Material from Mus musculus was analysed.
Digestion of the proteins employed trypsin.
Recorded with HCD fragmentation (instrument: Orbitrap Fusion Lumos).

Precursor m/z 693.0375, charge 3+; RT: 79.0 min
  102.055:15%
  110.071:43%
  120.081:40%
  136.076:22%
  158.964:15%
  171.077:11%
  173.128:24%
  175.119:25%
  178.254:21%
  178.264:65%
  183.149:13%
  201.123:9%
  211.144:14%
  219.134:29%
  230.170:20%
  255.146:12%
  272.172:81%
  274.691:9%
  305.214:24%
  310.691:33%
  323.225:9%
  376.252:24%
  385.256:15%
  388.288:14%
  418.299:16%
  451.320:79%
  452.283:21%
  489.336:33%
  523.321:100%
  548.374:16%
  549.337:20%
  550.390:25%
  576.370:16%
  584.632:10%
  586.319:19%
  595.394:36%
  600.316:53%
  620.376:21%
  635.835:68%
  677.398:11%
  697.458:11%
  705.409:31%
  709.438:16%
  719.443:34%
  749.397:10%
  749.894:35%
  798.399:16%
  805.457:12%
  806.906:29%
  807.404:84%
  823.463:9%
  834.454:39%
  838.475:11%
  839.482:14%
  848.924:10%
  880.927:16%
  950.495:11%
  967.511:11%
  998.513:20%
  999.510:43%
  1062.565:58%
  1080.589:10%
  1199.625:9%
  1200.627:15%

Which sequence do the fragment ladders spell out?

The precursor ion (m/z 693.0375, charge 3+) has a neutral mass of 2076.091 Da.

y series, C-terminal end first, starting from the mass of water plus a proton (19.018):
y1 175.119: +156.101 = R
y2 272.172: +97.053 = P
y3 385.256: +113.084 = L/I
y5 595.394: +210.138 = a gap that fits L/I + P (order open)
y6 709.438: +114.044 = N
y7 838.475: +129.037 = E
y8 998.513: +160.038 = C(+57.02)
What remains between the final y ion and the whole peptide (MH+)? 1078.58 = a stretch that the mass alone does not identify

b ions in order from the N-terminus, measured from a proton (1.007):
b1 452.283: +451.276 = F with the terminal +304.21
b2 523.321: +71.038 = A
b3 620.376: +97.055 = P
b4 719.443: +99.067 = V

b 719.443 plus y 998.513 differs from the neutral mass plus two protons by 360.15 = a stretch that the mass alone does not identify

Sequence with mass gaps: [TMTpro]-FAPV(360.15 Da)C[Carbamidomethyl]EN(210.138 Da)LPR. Each L may be isoleucine.

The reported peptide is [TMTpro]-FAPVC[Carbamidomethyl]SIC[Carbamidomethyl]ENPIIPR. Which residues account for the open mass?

C[Carbamidomethyl]SI weighs 360.147, for the gap of 360.15.
PI weighs 210.137, for the gap of 210.138.
Whole peptide: calculated 2076.082 Da, measured 2076.091.

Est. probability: 99%
Assignments: immonium E = 102.055; immonium F = 120.081; y1 = 175.119; y2-NH3 = 255.146; y2 = 272.172; intact tag = 305.214; y3 = 385.256; b1 = 452.283; b2 = 523.321; y5 = 595.394; b3 = 620.376; y6 = 709.438; b4 = 719.443; y7 = 838.475; y8 = 998.513
Likely also present: [TMTpro]-AISEELDHALNDM[Oxidation]TSI (3+, m/z 693.68): y2 = 219.134; b2 = 489.336; b3 = 576.370; b4 = 705.409; b5 = 834.454; b7 = 1062.565; b8 = 1199.625